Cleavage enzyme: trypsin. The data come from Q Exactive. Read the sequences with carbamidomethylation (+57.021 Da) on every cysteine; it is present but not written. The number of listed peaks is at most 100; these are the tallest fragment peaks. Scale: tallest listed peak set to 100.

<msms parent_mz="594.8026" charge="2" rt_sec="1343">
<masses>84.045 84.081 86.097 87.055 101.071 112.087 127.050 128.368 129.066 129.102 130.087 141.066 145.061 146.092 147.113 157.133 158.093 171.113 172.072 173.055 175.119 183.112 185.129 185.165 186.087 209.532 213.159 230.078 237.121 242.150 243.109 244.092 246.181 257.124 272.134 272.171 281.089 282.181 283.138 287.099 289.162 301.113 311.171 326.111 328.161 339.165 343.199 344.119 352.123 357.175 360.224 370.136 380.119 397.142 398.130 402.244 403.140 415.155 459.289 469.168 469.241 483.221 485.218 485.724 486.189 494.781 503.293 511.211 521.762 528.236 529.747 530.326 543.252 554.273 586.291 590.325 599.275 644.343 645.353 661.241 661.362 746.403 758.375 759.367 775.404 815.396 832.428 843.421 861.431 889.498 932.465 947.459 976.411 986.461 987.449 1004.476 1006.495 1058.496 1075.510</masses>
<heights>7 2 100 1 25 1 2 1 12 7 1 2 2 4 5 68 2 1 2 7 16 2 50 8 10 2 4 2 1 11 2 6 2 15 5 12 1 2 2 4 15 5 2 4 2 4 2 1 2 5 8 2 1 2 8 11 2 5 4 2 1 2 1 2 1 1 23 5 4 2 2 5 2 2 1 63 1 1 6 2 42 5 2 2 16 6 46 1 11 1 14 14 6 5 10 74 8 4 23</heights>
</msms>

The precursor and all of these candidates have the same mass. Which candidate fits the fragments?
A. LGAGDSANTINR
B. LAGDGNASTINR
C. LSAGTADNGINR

B, i.e. LAGDGNASTINR. Tally of matched b and y ions: 9 for A, 16 for B and 5 for C.

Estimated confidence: confident
Peak identities:
86.10,Imm-L/I
87.06,Imm-N
101.07,int(AG-CO)
112.09,Imm-R-NH3
129.07,int(AG)
145.06,int(GD-CO)
157.13,a2
158.09,y1-NH3
172.07,int(GN)
173.06,int(GD)
175.12,y1
185.13,b2
186.09,int(NA)
230.08,int(GDG)
242.15,b3
243.11,int(GNA)
244.09,int(AGD)
272.13,y2-NH3
287.10,int(DGN)
289.16,y2
301.11,int(AGDG)
339.17,b4-H2O
344.12,int(GDGN)
357.18,b4
402.24,y3
503.29,y4
511.21,b6-NH3
528.24,b6
529.75,y11-NH3^2
586.29,p-NH3^2
590.33,y5
599.28,b7
644.34,y6-NH3
661.36,y6
758.38,y7-NH3
775.40,y7
815.40,y8-NH3
832.43,y8
947.46,y9
986.46,y10-H2O
987.45,y10-NH3
1004.48,y10
1058.50,y11-NH3
1075.51,y11